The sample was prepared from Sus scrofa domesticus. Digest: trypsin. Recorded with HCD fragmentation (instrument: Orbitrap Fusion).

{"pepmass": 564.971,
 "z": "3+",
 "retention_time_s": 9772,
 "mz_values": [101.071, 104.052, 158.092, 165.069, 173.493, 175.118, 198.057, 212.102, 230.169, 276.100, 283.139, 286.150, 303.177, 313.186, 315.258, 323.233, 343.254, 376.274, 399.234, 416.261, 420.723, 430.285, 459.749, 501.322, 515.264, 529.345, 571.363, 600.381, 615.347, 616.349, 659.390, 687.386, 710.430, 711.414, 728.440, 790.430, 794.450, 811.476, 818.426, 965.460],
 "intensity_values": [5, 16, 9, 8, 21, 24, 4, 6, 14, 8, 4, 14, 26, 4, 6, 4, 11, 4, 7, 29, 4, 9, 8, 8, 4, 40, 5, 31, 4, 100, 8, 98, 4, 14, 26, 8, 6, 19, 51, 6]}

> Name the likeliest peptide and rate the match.
[TMT6plex]-ISADAMM[Oxidation]QALLGAR, high, 98%

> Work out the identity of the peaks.
175.118 y1, 303.177 y3, 416.261 y4, 529.345 y5, 600.381 y6, 728.440 y7, 343.254 b1, 430.285 b2, 501.322 b3, 616.349 b4, 687.386 b5, 818.426 b6, 965.460 b7, 158.092 y1-NH3, 286.150 y3-NH3, 399.234 y4-NH3, 711.414 y7-NH3, 811.476 y8-CH4SO, 315.258 a1, 659.390 a5, 790.430 a6, 276.100 int M[Oxidation]Q, 313.186 int QAL, 101.071 Q immonium, 104.052 M immonium, 230.169 intact tag